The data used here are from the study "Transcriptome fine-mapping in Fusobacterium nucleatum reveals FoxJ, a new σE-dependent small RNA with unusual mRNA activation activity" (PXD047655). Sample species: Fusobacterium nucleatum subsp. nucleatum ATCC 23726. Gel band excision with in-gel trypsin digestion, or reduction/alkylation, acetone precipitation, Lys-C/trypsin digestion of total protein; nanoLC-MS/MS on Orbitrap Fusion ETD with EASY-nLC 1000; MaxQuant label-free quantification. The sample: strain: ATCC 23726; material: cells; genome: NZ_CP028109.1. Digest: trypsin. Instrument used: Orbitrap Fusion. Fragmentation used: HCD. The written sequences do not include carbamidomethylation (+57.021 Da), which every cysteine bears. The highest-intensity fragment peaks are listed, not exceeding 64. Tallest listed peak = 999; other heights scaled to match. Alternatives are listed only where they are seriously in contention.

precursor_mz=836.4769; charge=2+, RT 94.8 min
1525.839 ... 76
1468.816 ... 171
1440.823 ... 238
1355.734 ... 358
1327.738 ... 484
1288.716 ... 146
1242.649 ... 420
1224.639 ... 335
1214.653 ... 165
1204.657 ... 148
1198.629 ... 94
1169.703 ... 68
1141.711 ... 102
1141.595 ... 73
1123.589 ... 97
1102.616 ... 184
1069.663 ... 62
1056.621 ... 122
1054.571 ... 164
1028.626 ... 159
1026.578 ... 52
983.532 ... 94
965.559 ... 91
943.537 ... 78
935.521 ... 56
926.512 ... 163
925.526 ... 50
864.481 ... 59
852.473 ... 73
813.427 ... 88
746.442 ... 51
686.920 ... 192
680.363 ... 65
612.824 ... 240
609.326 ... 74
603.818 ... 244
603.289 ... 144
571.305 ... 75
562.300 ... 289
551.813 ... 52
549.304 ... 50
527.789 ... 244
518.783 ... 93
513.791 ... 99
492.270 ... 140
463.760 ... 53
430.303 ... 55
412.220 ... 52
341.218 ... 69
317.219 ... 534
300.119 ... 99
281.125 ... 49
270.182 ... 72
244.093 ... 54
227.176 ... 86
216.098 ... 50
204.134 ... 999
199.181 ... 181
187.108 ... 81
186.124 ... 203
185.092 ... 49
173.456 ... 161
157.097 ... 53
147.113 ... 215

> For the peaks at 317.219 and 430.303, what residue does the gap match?
Observed difference: 113.084. Matching residue: leucine or isoleucine (L/I). Residue mass: 113.084.

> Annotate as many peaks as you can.
147.113 (y1), 157.097 (a2), 185.092 (b2), 186.124 (y2-H2O), 187.108 (y2-NH3), 199.181 (int(LI-CO)), 204.134 (y2), 216.098 (int(GAS)), 227.176 (int(LI)), 300.119 (b3), 317.219 (y3), 430.303 (y4), 463.760 (b8^2+), 492.270 (b9^2+), 518.783 (b10-H2O^2+), 527.789 (b10^2+), 562.300 (b11-H2O^2+), 571.305 (b11^2+), 603.289 (b5), 612.824 (b12-H2O^2+), 686.920 (y13^2+), 746.442 (y8), 813.427 (b7), 926.512 (b8), 983.532 (b9), 1026.578 (a10), 1054.571 (b10), 1069.663 (y11), 1123.589 (b11-H2O), 1141.595 (b11), 1214.653 (a12), 1224.639 (b12-H2O), 1242.649 (b12), 1327.738 (a13), 1355.734 (b13), 1440.823 (a14), 1468.816 (b14), 1525.839 (b15)

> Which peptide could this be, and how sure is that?
SPDFRPLIGASTIIGK
Est. probability: 99%